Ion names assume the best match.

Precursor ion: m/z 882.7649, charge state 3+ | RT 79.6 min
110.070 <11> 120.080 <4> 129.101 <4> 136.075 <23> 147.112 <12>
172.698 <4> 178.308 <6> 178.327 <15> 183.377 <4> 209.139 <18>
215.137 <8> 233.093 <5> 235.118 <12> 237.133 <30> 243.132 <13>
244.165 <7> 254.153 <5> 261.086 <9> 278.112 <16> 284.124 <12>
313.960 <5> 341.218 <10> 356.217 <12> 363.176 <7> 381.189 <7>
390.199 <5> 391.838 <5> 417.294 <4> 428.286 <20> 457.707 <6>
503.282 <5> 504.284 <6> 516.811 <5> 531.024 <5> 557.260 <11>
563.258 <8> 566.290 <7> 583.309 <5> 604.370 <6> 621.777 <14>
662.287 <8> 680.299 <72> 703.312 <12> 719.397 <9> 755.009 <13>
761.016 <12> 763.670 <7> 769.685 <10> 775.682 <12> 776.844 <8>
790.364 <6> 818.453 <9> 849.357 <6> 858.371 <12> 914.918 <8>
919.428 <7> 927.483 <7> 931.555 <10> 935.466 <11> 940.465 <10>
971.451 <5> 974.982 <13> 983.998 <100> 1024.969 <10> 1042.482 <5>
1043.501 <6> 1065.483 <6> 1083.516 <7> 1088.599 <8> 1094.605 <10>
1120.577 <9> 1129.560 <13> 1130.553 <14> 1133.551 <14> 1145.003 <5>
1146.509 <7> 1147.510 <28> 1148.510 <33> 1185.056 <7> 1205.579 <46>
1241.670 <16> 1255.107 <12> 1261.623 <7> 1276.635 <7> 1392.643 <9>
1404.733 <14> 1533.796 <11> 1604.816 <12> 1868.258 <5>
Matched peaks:
- 147.112: y(1) +K
- 604.370: y(6)
- 719.397: y(7) +D
- 818.453: y(8) +V
- 931.555: y(9) +I
- 1094.605: y(10) +Y
- 1241.670: y(11) +F
- 1404.733: y(12) +Y
- 1533.796: y(13) +E
- 1604.816: y(14) +A
- 935.466: y(16)(2+) +HQ
- 983.998: y(17)(2+) +P
- 1133.551: y(20)(2+) +PSD
- 1205.579: y(22)(2+) +GS
- 1255.107: y(23)(2+) +V
- 237.133: b(2) +HV
- 381.189: b(4) +GS
- 680.299: b(7) +PSD
- 457.707: b(9)(2+) +PH
- 1042.482: b(10) +Q
- 557.260: b(11)(2+) +A
- 621.777: b(12)(2+) +E
- 703.312: b(13)(2+) +Y
- 776.844: b(14)(2+) +F
- 858.371: b(15)(2+) +Y
- 914.918: b(16)(2+) +I
- 1065.483: b(19)(2+) +VDS
- 129.101: y(1)-H2O
- 974.982: y(17)-H2O(2+)
- 363.176: b(4)-H2O
- 662.287: b(7)-H2O
- 849.357: b(15)-H2O(2+)
- 209.139: a(2)
- 235.118: int PH
- 563.258: int PHQAE
- 110.070: imm. H
- 120.080: imm. F
- 136.075: imm. Y
Peptide: HVGSPSDPHQAEYFYIVDSLASVK, very strong, 99%
Modifications: none
Calculated monoisotopic mass: 2645.2762 Da
Precursor mass error: -1.3 ppm
Cleavages seen: 17 of 23
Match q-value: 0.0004
Precursor neutral mass: 2645.273 Da

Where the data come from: The study covers Yarrowia lipolytica and Rhodotorula toruloides. Sample details: strain: IFO0880; material: cells; method: label-free data-dependent acquisition, Orbitrap Fusion Lumos. The peptides result from digestion with trypsin. Spectra were acquired by HCD fragmentation.